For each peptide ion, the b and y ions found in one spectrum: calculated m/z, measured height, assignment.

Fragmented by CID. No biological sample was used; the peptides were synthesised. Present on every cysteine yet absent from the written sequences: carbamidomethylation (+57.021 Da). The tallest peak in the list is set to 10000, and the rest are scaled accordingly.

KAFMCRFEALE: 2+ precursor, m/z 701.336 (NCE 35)
627.81 = 10000 "b10++"
571.27 = 4980 "b9++"
1202.53 = 2837 "y9"
1273.57 = 2820 "y10"
535.75 = 2316 "b8++"
1055.46 = 2266 "y8"
924.42 = 1869 "y7"
1070.49 = 1047 "b8"
637.29 = 939 "y10++"
1141.53 = 920 "b9"
764.39 = 570 "y6"
794.38 = 534 "b6"
941.45 = 450 "b7"
528.24 = 428 "y8++"
261.14 = 402 "y2"
478.25 = 364 "b4"
1254.61 = 341 "b10"
471.23 = 285 "b7++"
638.28 = 222 "b5"
347.21 = 187 "b3"
461.22 = 169 "y4"
462.72 = 161 "y7++"
332.18 = 130 "y3"
608.29 = 127 "y5"
601.77 = 93 "y9++"
200.14 = 53 "b2"
397.69 = 30 "b6++"

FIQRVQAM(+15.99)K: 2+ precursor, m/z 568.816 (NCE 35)
772.45 = 10000 "b6"
843.48 = 8086 "b7"
876.47 = 6260 "y7"
990.52 = 5923 "b8"
438.74 = 4058 "y7++"
365.19 = 3816 "y3"
644.39 = 3667 "b5"
495.76 = 3379 "b8++"
545.32 = 2839 "b4"
748.41 = 2489 "y6"
294.15 = 2166 "y2"
493.24 = 1711 "y4"
261.16 = 1617 "b2"
592.31 = 1293 "y5"
422.25 = 1136 "b7++"
389.22 = 622 "b3"
386.73 = 272 "b6++"
989.56 = 206 "y8"
374.71 = 84 "y6++"
273.16 = 52 "b4++"
322.70 = 47 "b5++"
247.13 = 18 "y4++"

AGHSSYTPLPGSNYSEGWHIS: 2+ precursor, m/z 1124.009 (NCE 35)
1333.58 = 10000 "y12"
1543.72 = 6797 "y14"
914.44 = 5322 "b9"
704.30 = 2578 "b7"
1644.77 = 2057 "y15"
1891.82 = 940 "b18"
603.25 = 865 "b6"
1648.72 = 775 "b16"
1432.65 = 619 "b14"
978.43 = 558 "y8"
599.29 = 497 "y5"
1894.86 = 490 "y17"
815.37 = 467 "y7"
1092.47 = 461 "y9"
1981.89 = 440 "y18"
1807.83 = 425 "y16"
1236.53 = 327 "y11"
1269.59 = 311 "b13"
1179.51 = 308 "y10"
1446.66 = 298 "y13"
1068.51 = 243 "b11"
1519.68 = 243 "b15"
356.19 = 206 "y3"
728.34 = 203 "y6"
1705.75 = 193 "b17"
1011.49 = 191 "b10"
772.36 = 190 "y14++"
1155.54 = 186 "b12"
440.19 = 159 "b5"
353.16 = 153 "b4"
801.35 = 150 "b8"
542.27 = 78 "y4"
760.34 = 57 "b15++"
853.38 = 53 "b17++"
947.93 = 34 "y17++"
822.89 = 23 "y15++"
578.28 = 19 "b12++"
506.25 = 18 "b10++"
723.84 = 15 "y13++"
716.83 = 14 "b14++"
635.30 = 11 "b13++"
824.87 = 11 "b16++"
534.76 = 8 "b11++"
904.42 = 8 "y16++"
590.26 = 8 "y10++"

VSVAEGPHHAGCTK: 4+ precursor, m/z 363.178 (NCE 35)
450.88 = 10000 "y13+++"
582.76 = 9292 "y11++"
547.25 = 2754 "y10++"
187.11 = 2415 "b2"
322.15 = 2355 "y9+++"
454.21 = 1735 "y8++"
388.85 = 1659 "y11+++"
389.20 = 1659 "b8++"
482.72 = 1260 "y9++"
268.63 = 455 "y5++"
147.11 = 278 "y1"
303.14 = 244 "y8+++"
405.69 = 231 "y7++"
486.26 = 166 "b5"
348.17 = 163 "b11+++"
465.21 = 152 "y4"
286.18 = 127 "b3"
337.16 = 127 "y6++"
457.73 = 125 "b9++"
408.19 = 116 "y3"
329.17 = 107 "b10+++"
357.21 = 93 "b4"
536.25 = 56 "y5"
305.49 = 51 "b9+++"
401.52 = 49 "b12+++"
632.30 = 37 "y12++"
270.79 = 36 "y7+++"
673.31 = 24 "y6"
225.11 = 21 "y6+++"
601.77 = 18 "b12++"
543.28 = 8 "b6"
204.60 = 8 "y3++"
233.11 = 8 "y4++"
810.37 = 2 "y7"

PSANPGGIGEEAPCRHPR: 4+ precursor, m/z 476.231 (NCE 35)
604.78 = 10000 "y10++"
581.27 = 2808 "b7"
403.52 = 1632 "y10+++"
511.58 = 1447 "y14+++"
511.75 = 1447 "y8++"
689.84 = 1354 "y12++"
460.23 = 759 "y12+++"
441.22 = 739 "y11+++"
370.17 = 713 "b4"
576.27 = 703 "y9++"
576.60 = 703 "b17+++"
661.33 = 395 "y11++"
447.23 = 378 "y7++"
694.35 = 347 "b8"
467.22 = 338 "b5"
524.25 = 207 "b6"
411.71 = 205 "y6++"
565.33 = 90 "y4"
718.35 = 82 "y13++"
384.52 = 75 "y9+++"
573.28 = 50 "y16+++"
298.49 = 45 "y7+++"
602.29 = 40 "y17+++"
766.87 = 39 "y14++"
409.23 = 36 "y3"
185.09 = 33 "b2"
363.18 = 28 "y5++"
544.25 = 28 "b16+++"
549.60 = 26 "y15+++"
751.37 = 25 "b9"
256.13 = 22 "b3"
272.17 = 19 "y2"
274.81 = 17 "y6+++"
175.12 = 16 "y1"
880.42 = 14 "b10"
283.17 = 10 "y4++"
242.46 = 10 "y5+++"
1009.46 = 10 "b11"
747.34 = 8 "b15++"
205.12 = 6 "y3++"
822.42 = 4 "y6"
725.36 = 4 "y5"
136.59 = 3 "y2++"
189.12 = 2 "y4+++"

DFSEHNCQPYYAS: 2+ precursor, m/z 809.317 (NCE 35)
756.80 = 10000 "b12++"
721.28 = 5615 "b11++"
1018.37 = 4954 "b8"
600.27 = 4155 "y5"
751.80 = 1639 "y12++"
1278.48 = 1312 "b10"
678.27 = 602 "y11++"
639.75 = 471 "b10++"
558.21 = 401 "b9++"
730.28 = 334 "b6"
616.24 = 295 "b5"
728.33 = 288 "y6"
890.31 = 285 "b7"
340.15 = 254 "y3"
1115.42 = 226 "b9"
1002.40 = 220 "y8"
1441.55 = 217 "b11"
1139.46 = 201 "y9"
1355.53 = 132 "y11"
350.13 = 122 "b3"
479.18 = 110 "b4"
503.21 = 108 "y4"
888.36 = 100 "y7"
263.10 = 71 "b2"
1268.50 = 41 "y10"
1502.60 = 10 "y12"

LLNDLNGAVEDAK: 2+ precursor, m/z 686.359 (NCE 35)
803.39 = 10000 "y8"
1145.54 = 7598 "y11"
573.28 = 4338 "y11++"
462.22 = 3518 "y4"
916.47 = 3425 "y9"
456.25 = 3086 "b4"
569.33 = 2986 "b5"
561.29 = 2849 "y5"
1031.50 = 2014 "y10"
333.18 = 1617 "y3"
1154.57 = 1606 "b11"
629.82 = 1517 "y12++"
910.50 = 1317 "b9"
632.33 = 1235 "y6"
227.18 = 1048 "b2"
1039.54 = 938 "b10"
218.15 = 715 "y2"
341.22 = 680 "b3"
811.43 = 613 "b8"
1225.61 = 509 "b12"
740.39 = 309 "b7"
1258.63 = 159 "y12"
458.74 = 156 "y9++"
689.35 = 122 "y7"
345.18 = 73 "y7++"
516.25 = 55 "y10++"

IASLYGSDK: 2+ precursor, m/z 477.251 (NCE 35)
769.37 = 10000 "y7"
569.26 = 2732 "y5"
185.13 = 2280 "b2"
840.41 = 1353 "y8"
406.19 = 1160 "y4"
682.34 = 741 "y6"
385.19 = 635 "y7++"
385.24 = 635 "b4"
548.31 = 447 "b5"
272.16 = 446 "b3"
807.39 = 147 "b8"
349.17 = 139 "y3"
420.71 = 67 "y8++"
605.33 = 64 "b6"
262.14 = 53 "y2"
692.36 = 44 "b7"
147.11 = 44 "y1"
285.13 = 23 "y5++"
203.60 = 3 "y4++"

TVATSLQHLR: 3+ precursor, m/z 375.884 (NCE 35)
201.12 = 10000 "b2"
427.75 = 2021 "y7++"
512.80 = 948 "y9++"
272.16 = 550 "b3"
425.26 = 473 "y3"
175.12 = 364 "y1"
553.32 = 360 "y4"
333.71 = 252 "y5++"
288.20 = 244 "y2"
753.44 = 167 "y6"
277.16 = 152 "y4++"
666.40 = 73 "y5"
213.13 = 70 "y3++"
476.27 = 41 "b9++"
419.72 = 38 "b8++"
573.32 = 36 "b6"
701.38 = 9 "b7"
838.44 = 2 "b8"
854.48 = 1 "y7"

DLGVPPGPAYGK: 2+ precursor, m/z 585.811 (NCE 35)
786.41 = 10000 "y8"
385.21 = 4277 "b4"
286.14 = 1709 "b3"
229.12 = 483 "b2"
393.71 = 457 "y8++"
942.50 = 185 "y10"
471.76 = 95 "y10++"
689.36 = 73 "y7"
443.25 = 62 "y9++"
967.49 = 61 "b10"
367.20 = 48 "y3"
482.26 = 45 "b5"
885.48 = 25 "y9"
528.30 = 24 "y11++"
804.43 = 16 "b9"
204.13 = 15 "y2"
1024.51 = 14 "b11"
535.29 = 13 "y5"
592.31 = 7 "y6"
636.34 = 5 "b7"
579.31 = 3 "b6"
296.66 = 1 "y6++"
733.39 = 1 "b8"

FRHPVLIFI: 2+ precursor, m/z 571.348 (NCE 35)
505.34 = 10000 "y4"
505.80 = 10000 "b8++"
432.27 = 6055 "b7++"
863.53 = 5781 "b7"
279.17 = 3359 "y2"
750.44 = 1658 "b6"
637.36 = 1604 "b5"
375.72 = 1049 "b6++"
441.24 = 742 "b3"
838.52 = 560 "y7"
392.25 = 536 "y3"
701.46 = 516 "y6"
538.29 = 453 "b4"
1010.59 = 418 "b8"
304.18 = 347 "b2"
319.18 = 273 "b5++"
994.62 = 55 "y8"
604.41 = 38 "y5"

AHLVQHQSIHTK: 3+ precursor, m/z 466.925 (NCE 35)
595.84 = 10000 "y10++"
539.29 = 3081 "y9++"
209.10 = 3042 "b2"
585.34 = 2156 "y5"
407.72 = 2076 "b7++"
322.19 = 1315 "b3"
576.31 = 1197 "b10++"
343.69 = 1037 "b6++"
713.39 = 967 "y6"
425.73 = 884 "y7++"
686.37 = 676 "b6"
549.31 = 665 "b5"
451.24 = 579 "b8++"
626.83 = 574 "b11++"
385.22 = 524 "y3"
248.16 = 426 "y2"
421.26 = 420 "b4"
498.30 = 315 "y4"
489.76 = 308 "y8++"
357.20 = 304 "y6++"
850.45 = 299 "y7"
293.17 = 258 "y5++"
147.11 = 168 "y1"
507.78 = 144 "b9++"
1014.55 = 113 "b9"
193.11 = 101 "y3++"
211.13 = 68 "b4++"
814.43 = 45 "b7"
978.51 = 33 "y8"
275.16 = 31 "b5++"
664.37 = 14 "y11++"

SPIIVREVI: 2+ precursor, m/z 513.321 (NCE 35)
447.77 = 10000 "b8++"
615.38 = 4702 "y5"
728.47 = 3328 "y6"
894.54 = 2479 "b8"
411.26 = 2045 "b4"
795.47 = 2004 "b7"
298.18 = 1909 "b3"
398.24 = 1517 "b7++"
421.28 = 1295 "y7++"
841.55 = 1266 "y7"
469.81 = 1078 "y8++"
666.43 = 431 "b6"
185.09 = 399 "b2"
231.17 = 219 "y2"
360.21 = 129 "y3"
333.72 = 36 "b6++"
364.74 = 21 "y6++"
516.31 = 8 "y4"
308.19 = 4 "y5++"
938.60 = 2 "y8"